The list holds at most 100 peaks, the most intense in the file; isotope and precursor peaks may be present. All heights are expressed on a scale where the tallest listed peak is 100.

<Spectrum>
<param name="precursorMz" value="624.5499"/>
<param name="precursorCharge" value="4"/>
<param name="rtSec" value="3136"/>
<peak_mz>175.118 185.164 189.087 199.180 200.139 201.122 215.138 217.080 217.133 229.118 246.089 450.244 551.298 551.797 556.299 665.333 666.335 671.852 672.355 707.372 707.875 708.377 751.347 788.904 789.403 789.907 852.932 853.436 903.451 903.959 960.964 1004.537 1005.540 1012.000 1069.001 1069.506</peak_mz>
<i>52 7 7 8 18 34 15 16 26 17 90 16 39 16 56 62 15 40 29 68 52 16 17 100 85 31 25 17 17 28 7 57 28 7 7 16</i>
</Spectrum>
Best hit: MNIDTDTQYAFTRPVADHMLR
Match probability: 0.99
Also possible: -
Modified residues: none | Elemental formula: C107H167N31O34S2 | Calculated mass: 2494.1733 Da | Matched intensity: 71% | Bonds covered: 10 of 20 | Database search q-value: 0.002 | Observed mass: 2494.170 Da | Stretches of unproven order: M1-N2, D4-T5, F11-D17, H18-L20
Identified fragments: 175.118 y1, 556.299 y4, 671.852 y11^2+, 707.372 y12^2+, 788.904 y13^2+, 852.932 y14^2+, 903.451 y15^2+, 960.964 y16^2+, 1069.001 y18^2+, 246.089 b2, 189.087 internal-DT-CO, 201.122 internal-ID-CO, 217.080 internal-DT, 229.118 internal-ID, 672.355 y11^2+ isotope, 707.875 y12^2+ isotope, 708.377 y12^2+ 2nd isotope, 789.403 y13^2+ isotope, 789.907 y13^2+ 2nd isotope, 853.436 y14^2+ isotope, 903.959 y15^2+ isotope, 1069.506 y18^2+ isotope

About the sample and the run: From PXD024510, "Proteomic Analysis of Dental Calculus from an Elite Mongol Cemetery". Shotgun palaeoproteomics of ancient human dental calculus from Mongol-era elite individuals in permafrost burials was used to detect dietary proteins, especially milk proteins from yak, horse, cattle and sheep/goat. Calculus from 11 adult individuals was analysed, one run per individual, with no experimental groups. Digested with trypsin.